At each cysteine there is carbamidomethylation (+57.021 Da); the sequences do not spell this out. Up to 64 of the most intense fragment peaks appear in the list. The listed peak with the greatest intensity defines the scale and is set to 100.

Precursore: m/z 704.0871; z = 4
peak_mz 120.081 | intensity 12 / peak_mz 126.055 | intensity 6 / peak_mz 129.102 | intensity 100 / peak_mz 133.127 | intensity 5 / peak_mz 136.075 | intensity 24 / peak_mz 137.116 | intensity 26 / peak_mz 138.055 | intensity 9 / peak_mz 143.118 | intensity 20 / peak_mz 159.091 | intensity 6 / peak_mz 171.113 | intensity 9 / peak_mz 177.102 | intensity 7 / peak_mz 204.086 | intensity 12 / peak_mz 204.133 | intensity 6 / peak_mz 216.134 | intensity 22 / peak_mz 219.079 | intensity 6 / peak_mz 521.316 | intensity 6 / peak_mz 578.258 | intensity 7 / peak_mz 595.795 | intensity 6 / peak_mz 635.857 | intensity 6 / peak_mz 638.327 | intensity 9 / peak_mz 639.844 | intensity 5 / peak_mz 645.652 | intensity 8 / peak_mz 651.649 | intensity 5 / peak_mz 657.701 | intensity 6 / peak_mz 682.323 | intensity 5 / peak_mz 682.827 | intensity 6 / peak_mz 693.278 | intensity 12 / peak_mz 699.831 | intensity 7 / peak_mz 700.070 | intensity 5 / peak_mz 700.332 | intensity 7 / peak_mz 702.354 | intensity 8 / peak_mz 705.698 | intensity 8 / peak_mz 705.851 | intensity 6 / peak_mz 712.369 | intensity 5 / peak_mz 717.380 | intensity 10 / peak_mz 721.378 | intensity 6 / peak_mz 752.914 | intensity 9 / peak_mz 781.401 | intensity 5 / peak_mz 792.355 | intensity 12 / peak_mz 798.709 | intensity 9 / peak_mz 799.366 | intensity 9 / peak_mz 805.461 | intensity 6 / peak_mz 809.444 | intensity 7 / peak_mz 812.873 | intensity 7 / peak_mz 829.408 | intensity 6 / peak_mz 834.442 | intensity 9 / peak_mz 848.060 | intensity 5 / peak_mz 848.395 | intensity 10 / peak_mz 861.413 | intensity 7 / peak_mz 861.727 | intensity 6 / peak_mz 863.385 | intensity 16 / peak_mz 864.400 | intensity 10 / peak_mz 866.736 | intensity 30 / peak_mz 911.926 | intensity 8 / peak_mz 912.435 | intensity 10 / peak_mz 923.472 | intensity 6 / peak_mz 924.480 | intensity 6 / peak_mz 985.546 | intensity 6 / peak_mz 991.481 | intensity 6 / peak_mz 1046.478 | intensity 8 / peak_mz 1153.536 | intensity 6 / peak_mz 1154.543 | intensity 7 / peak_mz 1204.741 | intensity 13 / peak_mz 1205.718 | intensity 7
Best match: SKGFGFVSFERHEDAQKAVDEMNGK (90%)
Modifications: none | Chemical formula: C122H185N35O40S | Calculated monoisotopic mass: 2812.3239 Da | Precursor mass error: -1.6 ppm | Intensity explained: 42% | Neutral mass: 2812.319 Da | Stretches of unproven order: G3-F4, G5-E10, R11-D14, A15-Q16, E21-N23, G24-K25
Peak labels: y1-H2O (129.102), y23^3+ (866.736), b2 (216.134), y8 (863.385), y7 (792.355), Imm-F (120.081), y6 (693.278), y15^2+ (864.400), b16^2+ isotope (912.435), y21^3+ (798.709), b16^2+ (911.926), y5 (578.258), parent-NH3^4+ (699.831), y9 (991.481), y2 (204.133), y11^2+ (595.795), y24^4+ (682.323)

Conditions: In terms of species, the sample is from Homo sapiens. Conditions of this sample: extract: whole proteome; method: triplex SILAC (light/medium/heavy), basic reversed-phase fractionation, Q Exactive; silac mix: light lenalidomide 1 uM, medium lenalidomide 10 uM, heavy DMSO; fraction: 11. The digesting enzyme was trypsin. Fragmentation | HCD.